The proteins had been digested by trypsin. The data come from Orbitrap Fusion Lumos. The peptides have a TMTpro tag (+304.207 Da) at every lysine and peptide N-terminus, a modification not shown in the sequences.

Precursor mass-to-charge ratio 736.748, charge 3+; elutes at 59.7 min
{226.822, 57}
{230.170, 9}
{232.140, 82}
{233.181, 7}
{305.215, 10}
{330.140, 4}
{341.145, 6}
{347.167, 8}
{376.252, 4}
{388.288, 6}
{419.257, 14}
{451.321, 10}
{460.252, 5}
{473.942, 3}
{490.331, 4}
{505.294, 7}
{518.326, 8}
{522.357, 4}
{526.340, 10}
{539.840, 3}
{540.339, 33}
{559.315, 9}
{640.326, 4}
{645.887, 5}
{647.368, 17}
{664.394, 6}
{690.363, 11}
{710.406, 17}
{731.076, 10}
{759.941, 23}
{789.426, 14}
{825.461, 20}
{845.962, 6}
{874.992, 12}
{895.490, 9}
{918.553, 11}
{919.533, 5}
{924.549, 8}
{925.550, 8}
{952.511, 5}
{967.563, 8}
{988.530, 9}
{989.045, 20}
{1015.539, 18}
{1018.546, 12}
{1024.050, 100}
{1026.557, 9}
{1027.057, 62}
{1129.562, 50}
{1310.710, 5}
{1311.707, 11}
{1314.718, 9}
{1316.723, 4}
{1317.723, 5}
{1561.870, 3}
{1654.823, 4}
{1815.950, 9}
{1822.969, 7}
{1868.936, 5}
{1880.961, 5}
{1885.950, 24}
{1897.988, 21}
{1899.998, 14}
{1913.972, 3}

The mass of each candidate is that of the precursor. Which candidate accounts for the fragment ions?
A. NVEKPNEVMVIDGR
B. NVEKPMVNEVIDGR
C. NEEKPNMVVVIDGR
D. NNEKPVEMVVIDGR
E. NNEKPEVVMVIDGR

Answer: A
Matching the b and y ions to the spectrum gives 20 for A, 15 for B, 9 for C, 12 for D and 13 for E.

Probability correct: 99%
Peak annotations: 232.140 y2 | 347.167 y3 | 460.252 y4 | 559.315 y5 | 690.363 y6 | 789.426 y7 | 1129.562 y10 | 1561.870 y11 | 845.962 y12²⁺ | 895.490 y13²⁺ | 419.257 b1 | 518.326 b2 | 647.368 b3 | 540.339 b4²⁺ | 645.887 b6²⁺ | 710.406 b7²⁺ | 759.941 b8²⁺ | 825.461 b9²⁺ | 874.992 b10²⁺ | 989.045 b12²⁺ | 330.140 y3-NH3 | 490.331 a2 | 731.076 prec-NH3³⁺ | 341.145 PNE internal | 305.215 tag ion